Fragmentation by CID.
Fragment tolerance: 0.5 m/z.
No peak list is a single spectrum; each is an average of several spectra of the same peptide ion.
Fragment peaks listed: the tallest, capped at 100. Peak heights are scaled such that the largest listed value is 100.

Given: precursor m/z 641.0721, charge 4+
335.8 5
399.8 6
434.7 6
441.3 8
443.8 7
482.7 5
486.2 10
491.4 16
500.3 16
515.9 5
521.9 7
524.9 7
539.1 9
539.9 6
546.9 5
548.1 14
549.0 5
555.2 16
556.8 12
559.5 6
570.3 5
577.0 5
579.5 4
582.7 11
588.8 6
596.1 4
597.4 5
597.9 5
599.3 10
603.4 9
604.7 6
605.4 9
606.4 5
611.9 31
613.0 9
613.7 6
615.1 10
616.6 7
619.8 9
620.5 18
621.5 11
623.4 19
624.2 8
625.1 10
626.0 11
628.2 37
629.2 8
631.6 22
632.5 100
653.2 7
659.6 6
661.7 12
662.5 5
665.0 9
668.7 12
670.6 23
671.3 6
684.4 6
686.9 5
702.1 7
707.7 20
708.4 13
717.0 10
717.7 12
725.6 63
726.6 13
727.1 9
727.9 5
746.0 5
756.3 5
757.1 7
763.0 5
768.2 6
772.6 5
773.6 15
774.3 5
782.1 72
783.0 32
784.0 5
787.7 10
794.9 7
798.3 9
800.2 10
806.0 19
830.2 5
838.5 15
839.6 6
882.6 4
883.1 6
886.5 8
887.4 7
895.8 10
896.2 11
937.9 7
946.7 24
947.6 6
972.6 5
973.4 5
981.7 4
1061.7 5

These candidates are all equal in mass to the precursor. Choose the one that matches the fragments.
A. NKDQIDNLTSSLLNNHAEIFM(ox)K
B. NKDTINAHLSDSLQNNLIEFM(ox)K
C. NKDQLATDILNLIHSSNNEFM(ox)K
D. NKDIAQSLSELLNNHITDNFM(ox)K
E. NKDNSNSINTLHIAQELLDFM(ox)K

C. The b and y ions that match come to 14 for A, 14 for B, 36 for C, 15 for D and 13 for E.

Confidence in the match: 0.99
What each peak is:
y3: 441.3
y4: 570.3
y5: 684.4
y6: 798.3
y10^2: 611.9
y11^2: 668.7
y12^2: 725.6
y13^2: 782.1
y14^2: 838.5
y15^2: 896.2
y16^2: 946.7
y16^3: 631.6
b4: 486.2
b5: 599.3
b8: 886.5
b9^2: 500.3
b10^2: 556.8
b13^2: 727.1
b21^3: 806.0